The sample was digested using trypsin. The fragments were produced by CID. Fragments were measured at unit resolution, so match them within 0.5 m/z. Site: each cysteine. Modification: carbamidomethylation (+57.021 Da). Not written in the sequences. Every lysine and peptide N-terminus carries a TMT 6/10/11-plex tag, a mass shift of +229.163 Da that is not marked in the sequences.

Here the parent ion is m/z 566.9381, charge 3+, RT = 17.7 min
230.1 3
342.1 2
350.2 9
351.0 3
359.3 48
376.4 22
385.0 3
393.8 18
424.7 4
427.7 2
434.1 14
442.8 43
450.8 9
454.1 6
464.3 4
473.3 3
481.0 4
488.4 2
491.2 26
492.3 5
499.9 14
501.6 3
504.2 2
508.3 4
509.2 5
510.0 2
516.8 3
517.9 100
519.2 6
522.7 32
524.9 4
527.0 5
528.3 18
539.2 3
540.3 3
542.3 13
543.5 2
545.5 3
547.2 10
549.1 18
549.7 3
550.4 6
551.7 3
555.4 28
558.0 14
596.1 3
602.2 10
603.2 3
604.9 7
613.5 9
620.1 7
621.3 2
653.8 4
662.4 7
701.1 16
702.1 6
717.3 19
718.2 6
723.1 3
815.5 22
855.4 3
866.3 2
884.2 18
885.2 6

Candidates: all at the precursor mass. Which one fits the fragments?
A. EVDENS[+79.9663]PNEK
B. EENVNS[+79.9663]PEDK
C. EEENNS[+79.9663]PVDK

Which one? B, EENVNS[+79.9663]PEDK. For the b and y ions, the match counts are 4 for A, 13 for B and 5 for C.

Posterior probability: 0.99
Annotation:
359.3 b1 or y4^2+
376.4 y1
393.8 y5-98^2+
442.8 y5^2+ or b6-98^2+
450.8 y6-98^2+
473.3 y2-18
491.2 y2
492.3 y2 isotope
499.9 y6^2+
549.1 y7^2+
602.2 b3
603.2 b3 isotope
613.5 b9-98^2+
701.1 b4
702.1 b4 isotope
717.3 y4
718.2 y4 isotope
815.5 b5
884.2 y5
885.2 y5 isotope